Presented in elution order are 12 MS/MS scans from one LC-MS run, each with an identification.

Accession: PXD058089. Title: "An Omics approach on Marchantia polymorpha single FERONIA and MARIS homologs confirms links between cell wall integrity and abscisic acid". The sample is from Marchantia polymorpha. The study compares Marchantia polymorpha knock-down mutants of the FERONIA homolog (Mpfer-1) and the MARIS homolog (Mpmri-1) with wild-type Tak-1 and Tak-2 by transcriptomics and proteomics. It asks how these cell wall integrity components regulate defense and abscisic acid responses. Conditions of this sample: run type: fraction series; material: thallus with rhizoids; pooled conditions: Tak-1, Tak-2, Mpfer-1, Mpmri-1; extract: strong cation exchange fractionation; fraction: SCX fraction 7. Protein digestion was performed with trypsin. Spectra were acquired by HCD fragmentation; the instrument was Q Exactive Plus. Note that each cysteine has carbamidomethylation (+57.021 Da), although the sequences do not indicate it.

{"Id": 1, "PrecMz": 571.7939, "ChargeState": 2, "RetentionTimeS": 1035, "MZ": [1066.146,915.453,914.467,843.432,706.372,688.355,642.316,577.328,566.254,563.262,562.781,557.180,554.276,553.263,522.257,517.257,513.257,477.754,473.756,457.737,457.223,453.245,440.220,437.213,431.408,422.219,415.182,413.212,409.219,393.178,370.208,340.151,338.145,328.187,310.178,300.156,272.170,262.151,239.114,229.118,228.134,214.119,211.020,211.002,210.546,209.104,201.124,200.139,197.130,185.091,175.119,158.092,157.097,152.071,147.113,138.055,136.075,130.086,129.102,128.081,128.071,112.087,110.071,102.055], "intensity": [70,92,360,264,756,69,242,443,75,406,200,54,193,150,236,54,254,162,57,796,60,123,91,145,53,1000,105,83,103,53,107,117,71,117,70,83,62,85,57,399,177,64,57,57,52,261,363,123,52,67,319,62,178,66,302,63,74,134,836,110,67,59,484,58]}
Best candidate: VEAHETTLSR, confident
Cleavages seen: 7 of 9
Protein match: CBM20 domain-containing protein (Mp_7g15630, A0AAF6C015)
Fragment annotation: y1 175.119, y2 262.151, y5 577.328, y6 706.372, y7 843.432, y7 2+ 422.219, y8 914.467, y8 2+ 457.737, y9 2+ 522.257, b2 229.118, b3 300.156, b4 437.213, b5 566.254, y1-NH3 158.092, y6-H2O 688.355, y7-H2O 2+ 413.212, y9-H2O 2+ 513.257, a2 201.124, a4 409.219, precursor-H2O 2+ 562.781, int(AH) 209.104, int(EAH) 338.145, imm. E 102.055, imm. H 110.071, imm. R-NH3 112.087

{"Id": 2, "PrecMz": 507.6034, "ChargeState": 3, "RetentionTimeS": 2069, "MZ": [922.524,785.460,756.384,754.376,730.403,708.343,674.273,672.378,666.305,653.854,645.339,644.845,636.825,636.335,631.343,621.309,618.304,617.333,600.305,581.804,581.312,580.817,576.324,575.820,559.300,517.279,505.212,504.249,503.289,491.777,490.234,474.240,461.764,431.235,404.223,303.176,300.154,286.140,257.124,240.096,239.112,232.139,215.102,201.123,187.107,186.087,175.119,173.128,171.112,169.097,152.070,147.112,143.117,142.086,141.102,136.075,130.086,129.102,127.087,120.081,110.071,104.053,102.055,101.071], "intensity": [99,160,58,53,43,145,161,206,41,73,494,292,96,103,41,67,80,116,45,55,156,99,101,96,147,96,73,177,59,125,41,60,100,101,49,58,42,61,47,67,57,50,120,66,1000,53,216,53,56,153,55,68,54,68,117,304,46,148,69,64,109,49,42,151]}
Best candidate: DVQQQHLLQQQR, confident
Cleavages seen: 7 of 11
Fragment annotation: y1 175.119, y2 303.176, y3 431.235, y5 672.378, y6 785.460, y7 922.524, y7 2+ 461.764, y10 2+ 653.854, b2 215.102, y8-NH3 2+ 517.279, y9-NH3 2+ 581.312, y10-NH3 2+ 645.339, a2 187.107, int(QQ) 257.124, imm. Q 101.071, imm. H 110.071

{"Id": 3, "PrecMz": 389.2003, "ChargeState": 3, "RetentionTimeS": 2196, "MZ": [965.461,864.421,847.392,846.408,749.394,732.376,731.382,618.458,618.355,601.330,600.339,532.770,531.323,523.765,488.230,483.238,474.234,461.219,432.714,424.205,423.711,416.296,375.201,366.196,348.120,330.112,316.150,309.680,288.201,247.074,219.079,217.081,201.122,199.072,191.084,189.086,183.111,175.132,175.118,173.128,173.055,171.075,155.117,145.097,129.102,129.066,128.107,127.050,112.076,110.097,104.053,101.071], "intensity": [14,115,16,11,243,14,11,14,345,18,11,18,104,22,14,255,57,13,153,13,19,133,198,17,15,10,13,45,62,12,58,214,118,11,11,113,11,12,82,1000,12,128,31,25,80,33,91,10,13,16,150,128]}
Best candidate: TVTDMSDKLR, confident
Cleavages seen: 9 of 9
Protein match: Uncharacterized protein (MARPO_0112s0050, A0A2R6WC40)
Fragment annotation: y1 175.118, y2 288.201, y3 416.296, y4 531.323, y5 618.355, y5 2+ 309.680, y6 749.394, y6 2+ 375.201, y7 864.421, y7 2+ 432.714, y8 965.461, y8 2+ 483.238, y9 2+ 532.770, b2 201.122, y5-H2O 600.339, y5-NH3 601.330, y6-H2O 731.382, y6-H2O 2+ 366.196, y7-H2O 846.408, y7-NH3 847.392, y7-H2O 2+ 423.711, y7-NH3 2+ 424.205, y8-H2O 2+ 474.234, y9-H2O 2+ 523.765, b2-H2O 183.111, a2 173.128, int(TD-CO) 189.086, int(MS-CO) 191.084, int(TD-H2O) 199.072, int(TD) 217.081, int(MS) 219.079, int(DM) 247.074, int(VTD) 316.150, int(TDM-H2O) 330.112, int(TDM) 348.120, imm. M 104.053

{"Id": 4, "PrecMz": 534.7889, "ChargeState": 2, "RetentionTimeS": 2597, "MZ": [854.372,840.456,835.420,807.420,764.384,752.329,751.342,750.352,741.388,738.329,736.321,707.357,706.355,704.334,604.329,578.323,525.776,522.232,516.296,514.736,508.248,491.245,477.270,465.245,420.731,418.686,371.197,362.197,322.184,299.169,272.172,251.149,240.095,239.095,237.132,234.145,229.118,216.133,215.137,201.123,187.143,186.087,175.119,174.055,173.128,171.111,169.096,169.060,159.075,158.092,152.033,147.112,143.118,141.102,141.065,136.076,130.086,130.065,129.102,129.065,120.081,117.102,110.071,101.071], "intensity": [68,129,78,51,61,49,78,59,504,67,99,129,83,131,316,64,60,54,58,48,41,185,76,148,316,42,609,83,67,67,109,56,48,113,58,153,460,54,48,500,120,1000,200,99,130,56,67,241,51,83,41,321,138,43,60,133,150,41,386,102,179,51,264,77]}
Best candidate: DLVHLEGASK, confident
Cleavages seen: 7 of 9
Fragment annotation: y1 147.112, y2 234.145, y5 491.245, y6 604.329, y7 741.388, y7 2+ 371.197, y8 840.456, y8 2+ 420.731, y9 2+ 477.270, b2 229.118, b4 465.245, b5 578.323, y1-H2O 129.102, y1-NH3 130.086, y2-H2O 216.133, a2 201.123, precursor-H2O 2+ 525.776, int(GA-CO) 101.071, int(GA) 129.065, int(AS-H2O) 141.065, int(AS) 159.075, int(VH) 237.132, int(HL) 251.149, imm. H 110.071

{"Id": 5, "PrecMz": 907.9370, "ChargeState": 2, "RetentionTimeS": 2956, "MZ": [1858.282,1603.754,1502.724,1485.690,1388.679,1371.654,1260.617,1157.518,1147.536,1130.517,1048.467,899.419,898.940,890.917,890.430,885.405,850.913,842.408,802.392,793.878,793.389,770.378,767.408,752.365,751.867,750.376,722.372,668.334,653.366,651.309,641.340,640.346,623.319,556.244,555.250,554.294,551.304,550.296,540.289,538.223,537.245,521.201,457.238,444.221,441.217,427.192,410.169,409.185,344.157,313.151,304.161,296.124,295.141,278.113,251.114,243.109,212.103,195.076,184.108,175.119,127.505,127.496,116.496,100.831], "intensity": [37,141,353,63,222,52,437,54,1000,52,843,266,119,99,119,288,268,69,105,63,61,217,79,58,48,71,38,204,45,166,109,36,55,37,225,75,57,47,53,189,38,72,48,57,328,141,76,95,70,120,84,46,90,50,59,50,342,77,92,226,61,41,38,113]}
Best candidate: NPTNQIVYDETVHER, confident
Cleavages seen: 14 of 14
Protein match: quinol--cytochrome-c reductase (AXG93_3384s1450, A0A176WGF2)
Fragment annotation: y1 175.119, y2 304.161, y3 441.217, y4 540.289, y5 641.340, y6 770.378, y7 885.405, y8 1048.467, y9 1147.536, y10 1260.617, y11 1388.679, y12 1502.724, y12 2+ 751.867, y13 1603.754, y13 2+ 802.392, y14 2+ 850.913, b2 212.103, b3 313.151, b4 427.192, b5 555.250, b6 668.334, b7 767.408, y5-H2O 623.319, y6-H2O 752.365, y9-NH3 1130.517, y11-NH3 1371.654, y12-NH3 1485.690, y13-H2O 2+ 793.389, y13-NH3 2+ 793.878, y14-NH3 2+ 842.408, b2-NH3 195.076, b3-H2O 295.141, b3-NH3 296.124, b4-H2O 409.185, b4-NH3 410.169, b5-H2O 537.245, b5-NH3 538.223, b6-NH3 651.309, b7-NH3 750.376, b10-NH3 1157.518, a2 184.108, precursor-H2O 2+ 898.940, precursor-NH3 2+ 899.419, int(NQ) 243.109, int(TNQ) 344.157, int(TNQI) 457.238, int(PTNQI) 554.294, int(PTNQIV) 653.366

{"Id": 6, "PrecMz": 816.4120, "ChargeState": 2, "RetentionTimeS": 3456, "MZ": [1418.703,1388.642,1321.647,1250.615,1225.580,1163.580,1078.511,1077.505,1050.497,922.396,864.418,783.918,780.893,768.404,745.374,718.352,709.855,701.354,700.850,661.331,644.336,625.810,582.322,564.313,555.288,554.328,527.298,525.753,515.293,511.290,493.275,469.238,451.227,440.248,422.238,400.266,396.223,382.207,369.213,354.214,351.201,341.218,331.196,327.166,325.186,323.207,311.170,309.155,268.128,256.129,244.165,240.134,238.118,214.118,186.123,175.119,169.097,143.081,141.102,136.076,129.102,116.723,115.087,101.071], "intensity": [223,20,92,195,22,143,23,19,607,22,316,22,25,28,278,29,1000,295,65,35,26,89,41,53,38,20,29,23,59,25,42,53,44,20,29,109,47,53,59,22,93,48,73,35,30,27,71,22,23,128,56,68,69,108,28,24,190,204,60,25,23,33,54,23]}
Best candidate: AAAPASIWYGEDRPK, confident
Cleavages seen: 13 of 14
Protein match: Chlorophyll a-b binding protein, chloroplastic (AXG93_3698s1160, A0A176VXF1)
Fragment annotation: y2 244.165, y3 400.266, y4 515.293, y5 644.336, y6 701.354, y7 864.418, y8 1050.497, y8 2+ 525.753, y9 1163.580, y10 1250.615, y10 2+ 625.810, y11 1321.647, y11 2+ 661.331, y12 1418.703, y12 2+ 709.855, y13 2+ 745.374, y14 2+ 780.893, b2 143.081, b3 214.118, b4 311.170, b5 382.207, b6 469.238, b7 582.322, b8 768.404, y1-H2O 129.102, y12-H2O 2+ 700.850, b6-H2O 451.227, b7-H2O 564.313, a2 115.087, a3 186.123, a5 354.214, a7 554.328, int(AP-CO) 141.102, int(AP) 169.097, int(PAS-H2O) 238.118, int(AAP) 240.134, int(PAS) 256.129, int(APAS) 327.166, int(PASI) 369.213, int(PASIW) 555.288, int(PASIWY) 718.352, imm. Y 136.076

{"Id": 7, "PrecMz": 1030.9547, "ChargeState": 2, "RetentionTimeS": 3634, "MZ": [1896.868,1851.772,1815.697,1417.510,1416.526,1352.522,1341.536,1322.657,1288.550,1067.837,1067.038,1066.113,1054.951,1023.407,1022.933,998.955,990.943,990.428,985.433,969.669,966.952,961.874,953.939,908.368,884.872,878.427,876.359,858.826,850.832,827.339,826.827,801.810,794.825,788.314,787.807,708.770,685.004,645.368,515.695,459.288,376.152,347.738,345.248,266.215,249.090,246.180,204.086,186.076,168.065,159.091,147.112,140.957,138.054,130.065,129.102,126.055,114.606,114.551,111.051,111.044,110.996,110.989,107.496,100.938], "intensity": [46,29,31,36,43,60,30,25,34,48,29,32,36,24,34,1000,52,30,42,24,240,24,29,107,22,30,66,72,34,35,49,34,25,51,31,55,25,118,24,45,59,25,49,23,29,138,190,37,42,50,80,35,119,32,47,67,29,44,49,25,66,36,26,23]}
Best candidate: M[Oxidation]EVTM[Oxidation]DRYENDWNVVK, fairly confident
Cleavages seen: 7 of 15
Fragment annotation: y1 147.112, y2 246.180, y3 345.248, y4 459.288, y5 645.368, y10 1322.657, b3 376.152, b11 1416.526, b11 2+ 708.770, b12 2+ 801.810, b13 2+ 858.826, b14 1815.697, b14 2+ 908.368, y1-H2O 129.102, a2 249.090, precursor-CH4SO 2+ 998.955, imm. W 159.091

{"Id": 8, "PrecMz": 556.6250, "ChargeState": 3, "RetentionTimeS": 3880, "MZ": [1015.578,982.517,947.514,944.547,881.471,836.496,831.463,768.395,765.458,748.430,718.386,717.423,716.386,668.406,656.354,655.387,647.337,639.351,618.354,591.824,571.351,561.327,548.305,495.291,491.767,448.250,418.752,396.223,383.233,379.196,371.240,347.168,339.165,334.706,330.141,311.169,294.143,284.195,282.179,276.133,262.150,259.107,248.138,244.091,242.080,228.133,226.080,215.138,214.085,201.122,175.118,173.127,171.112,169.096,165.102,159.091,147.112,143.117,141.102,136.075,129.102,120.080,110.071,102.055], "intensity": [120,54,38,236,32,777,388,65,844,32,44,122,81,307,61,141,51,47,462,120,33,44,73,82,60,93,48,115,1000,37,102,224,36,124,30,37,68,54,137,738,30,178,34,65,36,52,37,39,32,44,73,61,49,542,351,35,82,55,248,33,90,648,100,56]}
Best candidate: ENLESLTLEHQNLK, fairly confident
Cleavages seen: 9 of 13
Fragment annotation: y1 147.112, y5 639.351, y6 768.395, y7 881.471, y8 982.517, y8 2+ 491.767, y9 2+ 548.305, y10 2+ 591.824, y11 2+ 656.354, b2 244.091, y1-H2O 129.102, y11-H2O 2+ 647.337, b2-H2O 226.080, b3-H2O 339.165, a1 102.055, imm. H 110.071
Likely co-fragmented peptide: FQAPPSIPVR, charge 2, m/z 556.32; its peaks: y1 175.118, b2 276.133, b3 347.168, y3 371.240, y5 571.351, y6 668.406, y7 765.458, y8 836.496

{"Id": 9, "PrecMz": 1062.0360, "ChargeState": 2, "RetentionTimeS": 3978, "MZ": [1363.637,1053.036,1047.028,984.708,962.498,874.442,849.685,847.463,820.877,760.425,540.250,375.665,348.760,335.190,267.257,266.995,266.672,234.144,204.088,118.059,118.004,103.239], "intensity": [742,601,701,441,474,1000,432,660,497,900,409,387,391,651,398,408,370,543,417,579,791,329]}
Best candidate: IFDTTLRDGEQSPGASLTSK, fairly confident
Cleavages seen: 6 of 19
Protein match: 2-isopropylmalate synthase (AXG93_1200s1730, A0A176WL07)
Fragment annotation: y2 234.144, y3 335.190, y8 760.425, y17 2+ 874.442, b7 847.463, b8 962.498, b12 1363.637, precursor-H2O 2+ 1053.036

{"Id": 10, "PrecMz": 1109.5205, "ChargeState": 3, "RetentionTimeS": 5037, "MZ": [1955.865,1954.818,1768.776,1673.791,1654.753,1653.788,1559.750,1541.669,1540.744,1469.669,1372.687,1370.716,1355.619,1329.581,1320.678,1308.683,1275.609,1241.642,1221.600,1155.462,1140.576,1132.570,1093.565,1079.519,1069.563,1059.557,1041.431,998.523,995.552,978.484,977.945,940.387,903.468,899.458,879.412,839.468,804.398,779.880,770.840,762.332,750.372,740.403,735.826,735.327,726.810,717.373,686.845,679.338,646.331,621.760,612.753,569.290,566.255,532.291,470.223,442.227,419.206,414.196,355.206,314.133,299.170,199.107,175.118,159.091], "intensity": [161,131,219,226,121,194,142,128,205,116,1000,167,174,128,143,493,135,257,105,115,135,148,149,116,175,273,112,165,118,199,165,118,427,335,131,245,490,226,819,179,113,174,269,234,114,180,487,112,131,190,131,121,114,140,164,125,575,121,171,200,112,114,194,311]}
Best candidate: AAVDSGAHCATNSLNAIDWPTDGVVSANLPM[Oxidation]R, confident
Cleavages seen: 18 of 31
Fragment annotation: y1 175.118, y3 419.206, y4 532.291, y5 646.331, y6 717.373, y7 804.398, y8 903.468, y10 1059.557, y13 1372.687, y13 2+ 686.845, y14 2+ 779.880, y15 1673.791, b10 940.387, b11 1041.431, b12 1155.462, b13 2+ 621.760, b14 1355.619, b15 2+ 735.327, b16 2+ 770.840, b17 1653.788, b18 1768.776, b19 2+ 977.945, y3-CH4SO 355.206, y7-CH4SO 740.403, y8-CH4SO 839.468, y13-CH4SO 1308.683, y14-H2O 1540.744, b13-H2O 2+ 612.753, b15-NH3 2+ 726.810, b16-NH3 2+ 762.332, int(PT) 199.107, int(LNA) 299.170, int(PTD) 314.133, int(NAID) 414.196, int(PTDGV) 470.223, int(PTDGVV) 569.290, imm. W 159.091, b15 2+ M+1 735.826

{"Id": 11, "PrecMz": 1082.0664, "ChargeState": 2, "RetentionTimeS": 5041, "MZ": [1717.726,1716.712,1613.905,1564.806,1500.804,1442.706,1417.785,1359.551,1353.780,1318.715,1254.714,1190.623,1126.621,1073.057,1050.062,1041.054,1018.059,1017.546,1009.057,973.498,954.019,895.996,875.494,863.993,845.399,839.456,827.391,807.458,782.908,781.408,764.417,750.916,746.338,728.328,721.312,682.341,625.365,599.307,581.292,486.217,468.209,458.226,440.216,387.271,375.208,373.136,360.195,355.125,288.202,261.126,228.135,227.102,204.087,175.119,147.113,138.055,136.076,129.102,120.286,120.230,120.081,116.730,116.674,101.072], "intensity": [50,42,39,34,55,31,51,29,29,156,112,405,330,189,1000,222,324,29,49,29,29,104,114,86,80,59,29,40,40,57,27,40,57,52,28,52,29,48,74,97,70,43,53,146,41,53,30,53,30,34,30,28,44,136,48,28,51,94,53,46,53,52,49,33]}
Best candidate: EGADILM[Oxidation]VKPAM[Oxidation]PYLDVIR, confident
Cleavages seen: 11 of 18
Fragment annotation: y1 175.119, y2 288.202, y3 387.271, y7 875.494, y10 1190.623, y11 1318.715, y12 1417.785, y13 1564.806, y13 2+ 782.908, y14 2+ 839.456, y15 2+ 895.996, y18 2+ 1017.546, b4 373.136, b5 486.217, b6 599.307, b7 746.338, b8 845.399, b9 973.498, y10-CH4SO 1126.621, y11-CH4SO 1254.714, y12-CH4SO 1353.780, y13-CH4SO 2+ 750.916, y14-CH4SO 1613.905, y14-CH4SO 2+ 807.458, y15-CH4SO 2+ 863.993, b4-H2O 355.125, b5-H2O 468.209, b6-H2O 581.292, b7-CH4SO 682.341, b7-H2O 728.328, b8-CH4SO 781.408, b8-H2O 827.391, a5 458.226, precursor-CH4SO 2+ 1050.062, precursor-H2O 2+ 1073.057, int(LM[Oxidation]V) 360.195, int(M[Oxidation]VK) 375.208, imm. Y 136.076

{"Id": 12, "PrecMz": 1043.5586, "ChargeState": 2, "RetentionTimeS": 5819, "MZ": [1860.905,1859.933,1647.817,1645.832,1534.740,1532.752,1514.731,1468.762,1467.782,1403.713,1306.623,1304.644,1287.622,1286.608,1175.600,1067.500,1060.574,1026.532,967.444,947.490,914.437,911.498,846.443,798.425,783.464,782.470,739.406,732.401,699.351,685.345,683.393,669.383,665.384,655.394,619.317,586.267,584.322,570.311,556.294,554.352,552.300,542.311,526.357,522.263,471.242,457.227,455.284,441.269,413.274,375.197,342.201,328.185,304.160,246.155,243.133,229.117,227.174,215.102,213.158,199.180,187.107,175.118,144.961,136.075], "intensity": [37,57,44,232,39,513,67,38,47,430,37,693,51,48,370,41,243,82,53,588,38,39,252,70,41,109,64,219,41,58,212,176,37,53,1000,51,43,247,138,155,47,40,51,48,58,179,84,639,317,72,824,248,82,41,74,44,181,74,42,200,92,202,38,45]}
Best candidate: LIDVIEVEDITNLPFAER, confident
Cleavages seen: 16 of 17
Fragment annotation: y1 175.118, y2 304.160, y3 375.197, y4 522.263, y5 619.317, y6 732.401, y7 846.443, y8 947.490, y9 1060.574, y10 1175.600, y11 1304.644, y12 1403.713, y13 1532.752, y14 1645.832, y16 1859.933, b2 227.174, b3 342.201, b4 441.269, b5 554.352, b6 683.393, b7 782.470, b8 911.498, b9 1026.532, b13 1467.782, y11-NH3 1287.622, y13-H2O 1514.731, b6-H2O 665.384, a2 199.180, a4 413.274, a5 526.357, int(DV-CO) 187.107, int(VI) 213.158, int(DV) 215.102, int(ID) 229.117, int(IE) 243.133, int(IDV) 328.185, int(DVIE) 457.227, int(IEVE) 471.242